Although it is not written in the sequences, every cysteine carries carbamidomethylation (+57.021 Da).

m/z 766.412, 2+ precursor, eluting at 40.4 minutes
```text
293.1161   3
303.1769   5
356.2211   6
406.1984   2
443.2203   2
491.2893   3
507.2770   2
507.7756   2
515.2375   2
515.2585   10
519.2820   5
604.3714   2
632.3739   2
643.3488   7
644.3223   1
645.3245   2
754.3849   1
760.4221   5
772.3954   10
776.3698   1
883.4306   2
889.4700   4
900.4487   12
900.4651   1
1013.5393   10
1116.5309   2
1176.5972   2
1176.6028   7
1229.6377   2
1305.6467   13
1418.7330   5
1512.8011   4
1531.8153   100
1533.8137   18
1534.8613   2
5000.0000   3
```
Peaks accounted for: precursor (1531.8153) | y10 (1305.6467) | y7 (900.4487) | y4 (515.2585) | y6 (772.3954) | y8 (1013.5393) | y9 (1176.6028) | y5 (643.3488) | b3 (356.2211) | b4 (519.2820) | b6 (760.4221) | y11 (1418.7330) | y2 (303.1769) | b7 (889.4700) | EY internal (293.1161) | a4 (491.2893) | b10 (1229.6377) | LEY internal (406.1984) | y7-NH3 (883.4306) | b5 (632.3739) | a5 (604.3714) | y8^2+ (507.2770) | y10-H2O^2+ (644.3223) | y6-H2O (754.3849)
Top hit: LLEYLQEKPDQR, very strong, 99%
Elemental formula: C68H110N18O22
Bond coverage: 9 of 11
Observed mass: 1530.809 Da
Order not shown by the fragments: P9-D10, Q11-R12

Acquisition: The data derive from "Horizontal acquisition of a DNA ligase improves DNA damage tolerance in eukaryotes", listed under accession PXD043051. The sample was prepared from Adineta vaga. The sample: material: whole animal soluble protein extract. Proteolysis: trypsin. The instrument was timsTOF Pro.